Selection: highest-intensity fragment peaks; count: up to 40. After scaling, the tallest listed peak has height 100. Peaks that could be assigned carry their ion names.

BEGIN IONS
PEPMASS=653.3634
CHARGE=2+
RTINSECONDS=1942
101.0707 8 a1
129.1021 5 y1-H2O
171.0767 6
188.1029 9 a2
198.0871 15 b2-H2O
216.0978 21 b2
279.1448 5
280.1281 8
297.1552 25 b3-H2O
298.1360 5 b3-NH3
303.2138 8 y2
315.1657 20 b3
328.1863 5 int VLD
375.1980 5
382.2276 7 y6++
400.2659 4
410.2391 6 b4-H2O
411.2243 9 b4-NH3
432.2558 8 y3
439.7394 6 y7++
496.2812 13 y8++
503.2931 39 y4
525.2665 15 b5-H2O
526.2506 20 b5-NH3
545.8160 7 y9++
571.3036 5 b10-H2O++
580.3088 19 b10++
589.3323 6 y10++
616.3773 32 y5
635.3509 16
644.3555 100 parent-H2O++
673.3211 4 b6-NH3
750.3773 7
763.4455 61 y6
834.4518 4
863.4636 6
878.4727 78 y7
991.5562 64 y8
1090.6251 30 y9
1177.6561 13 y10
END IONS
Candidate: QSVLDFIAERK, 99%
Mods: none
Calculated monoisotopic mass: 1304.7089 Da
Mass error: +2.6 ppm
Matched intensity: 92%
Backbone bonds with an ion: 10 of 10
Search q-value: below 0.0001
From protein: Transposase IS3/IS911 family protein (Amuc_0127, B2ULS7)
Position in protein: 19-29
Order not shown by the fragments: none

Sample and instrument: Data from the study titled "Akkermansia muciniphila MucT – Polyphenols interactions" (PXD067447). Material from Akkermansia muciniphila ATCC BAA-835 was analysed. Sample details: strain: MucT (ATCC BAA-835); material: cells; medium: basal medium; treatment: vehicle control; time: 21 h. Digestion of the proteins employed trypsin. The instrument was Orbitrap Exploris 480, and the fragmentation method was HCD.